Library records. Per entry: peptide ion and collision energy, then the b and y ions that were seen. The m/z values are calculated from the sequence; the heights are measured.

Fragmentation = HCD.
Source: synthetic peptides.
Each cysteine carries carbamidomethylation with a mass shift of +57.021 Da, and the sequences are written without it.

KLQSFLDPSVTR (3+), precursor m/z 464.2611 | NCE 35
```
175.119	17 y1
229.142	1 b4^2+
242.186	4 b2
276.167	10 y2
280.164	49 y5^2+
337.677	2 y6^2+
370.245	10 b3
375.235	18 y3
457.277	11 b4
462.267	56 y4
559.320	100 y5
604.345	30 b5
674.347	9 y6
717.429	7 b6
787.431	2 y7
832.456	12 b7
```

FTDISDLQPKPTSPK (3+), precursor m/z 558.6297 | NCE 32
```
147.113	4 y1
244.166	23 y2
249.123	34 b2
331.198	6 y3
377.727	18 y7^2+
432.245	1 y4
529.298	48 y5
713.383	65 y13^2+
754.446	100 y7
763.907	36 y14^2+
```

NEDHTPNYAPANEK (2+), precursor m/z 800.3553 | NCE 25
```
147.113	8 y1
244.093	5 b2
276.155	7 y2
390.198	7 y3
461.235	5 y4
496.179	18 b4
558.288	60 y5
597.226	67 b5
621.299	24 y11^2+
629.325	17 y6
678.813	29 y12^2+
743.334	7 y13^2+
808.322	4 b7
906.432	4 y8
971.385	13 b8
1003.484	100 y9
1042.422	43 b9
1104.532	23 y10
1210.512	5 b11
1241.591	4 y11
1324.555	4 b12
1453.598	5 b13
```

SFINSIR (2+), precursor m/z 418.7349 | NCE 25
```
175.119	3 y1
235.108	32 b2
288.203	2 y2
301.685	6 y5^2+
348.192	2 b3
375.235	10 y3
462.235	1 b4
489.278	57 y4
602.362	100 y5
749.430	2 y6
```

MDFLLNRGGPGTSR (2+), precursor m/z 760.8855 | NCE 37
```
175.119	20 y1
247.075	28 b2
262.151	4 y2
394.143	38 b3
451.234	3 y9^2+
507.227	7 b4
507.776	3 y10^2+
517.273	7 y5
564.318	4 y11^2+
574.294	6 y6
620.311	1 b5
631.316	22 y7
637.852	100 y12^2+
695.365	1 y13^2+
890.455	5 b7
947.477	1 b8
1004.498	4 b9
```

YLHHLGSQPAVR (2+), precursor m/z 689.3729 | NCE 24
```
414.214	42 b3
442.277	10 y4
482.770	15 y9^2+
551.299	100 y10^2+
607.841	10 y11^2+
664.357	33 b5
714.389	52 y7
827.473	42 y8
964.532	63 y9
```